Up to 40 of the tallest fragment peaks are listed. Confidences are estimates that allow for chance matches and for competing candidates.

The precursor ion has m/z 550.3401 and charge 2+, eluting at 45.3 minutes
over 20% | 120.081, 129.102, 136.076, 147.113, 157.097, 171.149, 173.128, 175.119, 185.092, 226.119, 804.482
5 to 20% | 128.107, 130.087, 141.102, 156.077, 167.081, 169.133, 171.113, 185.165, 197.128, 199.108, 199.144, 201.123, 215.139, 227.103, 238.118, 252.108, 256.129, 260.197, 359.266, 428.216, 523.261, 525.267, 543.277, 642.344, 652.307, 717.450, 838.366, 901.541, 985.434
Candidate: VVPSASSLVIK
Certainty: 99%
PTMs: none
Chemical formula: C50H90N12O15
Bond coverage: 6 of 10
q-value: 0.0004
Observed mass: 1098.666 Da
Stretches of unproven order: A5-L8
Peak annotations: 147.11 [y1], 260.20 [y2], 359.27 [y3], 717.45 [y7], 804.48 [y8], 901.54 [y9], 199.14 [b2], 129.10 [y1-H2O], 130.09 [y1-NH3], 171.15 [a2], 238.12 [internal PSA-H2O], 256.13 [internal PSA], 543.28 [internal PSASSL]

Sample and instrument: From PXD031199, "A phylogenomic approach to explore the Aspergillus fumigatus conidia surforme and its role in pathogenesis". The sample: material: conidial surface peptides (trypsin shaving); medium: potato dextrose agar. Digestion: trypsin. MS instrument: Q Exactive HF.